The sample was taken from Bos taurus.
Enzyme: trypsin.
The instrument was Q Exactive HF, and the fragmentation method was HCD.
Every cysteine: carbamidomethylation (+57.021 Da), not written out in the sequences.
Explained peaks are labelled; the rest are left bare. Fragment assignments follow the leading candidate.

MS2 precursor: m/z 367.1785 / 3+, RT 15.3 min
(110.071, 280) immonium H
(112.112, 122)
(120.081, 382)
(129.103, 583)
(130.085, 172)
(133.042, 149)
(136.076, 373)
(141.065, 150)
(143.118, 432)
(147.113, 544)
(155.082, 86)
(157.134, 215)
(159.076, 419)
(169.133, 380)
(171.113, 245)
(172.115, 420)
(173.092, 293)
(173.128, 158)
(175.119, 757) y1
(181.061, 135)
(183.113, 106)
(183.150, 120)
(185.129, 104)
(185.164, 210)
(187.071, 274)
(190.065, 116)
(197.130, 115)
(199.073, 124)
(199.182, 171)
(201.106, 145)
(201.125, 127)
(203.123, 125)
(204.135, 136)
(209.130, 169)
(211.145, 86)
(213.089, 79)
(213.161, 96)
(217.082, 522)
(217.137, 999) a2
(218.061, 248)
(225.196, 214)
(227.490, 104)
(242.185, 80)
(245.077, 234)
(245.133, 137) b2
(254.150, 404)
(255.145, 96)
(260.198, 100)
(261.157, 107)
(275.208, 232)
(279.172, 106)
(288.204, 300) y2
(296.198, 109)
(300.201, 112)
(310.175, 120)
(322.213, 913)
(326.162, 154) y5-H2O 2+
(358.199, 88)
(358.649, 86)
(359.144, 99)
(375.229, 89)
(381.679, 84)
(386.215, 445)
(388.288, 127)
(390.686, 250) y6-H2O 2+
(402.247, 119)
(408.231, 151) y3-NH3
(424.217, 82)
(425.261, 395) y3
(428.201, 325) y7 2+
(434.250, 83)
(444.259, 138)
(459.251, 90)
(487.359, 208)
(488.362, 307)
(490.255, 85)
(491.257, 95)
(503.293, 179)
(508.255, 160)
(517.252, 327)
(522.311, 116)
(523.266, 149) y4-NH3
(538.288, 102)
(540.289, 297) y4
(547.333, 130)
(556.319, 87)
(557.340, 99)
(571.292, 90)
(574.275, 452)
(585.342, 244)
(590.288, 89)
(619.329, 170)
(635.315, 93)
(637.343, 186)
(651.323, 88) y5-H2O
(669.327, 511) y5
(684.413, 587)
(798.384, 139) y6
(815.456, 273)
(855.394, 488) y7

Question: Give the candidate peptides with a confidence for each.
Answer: MLGEEDHLR, near certain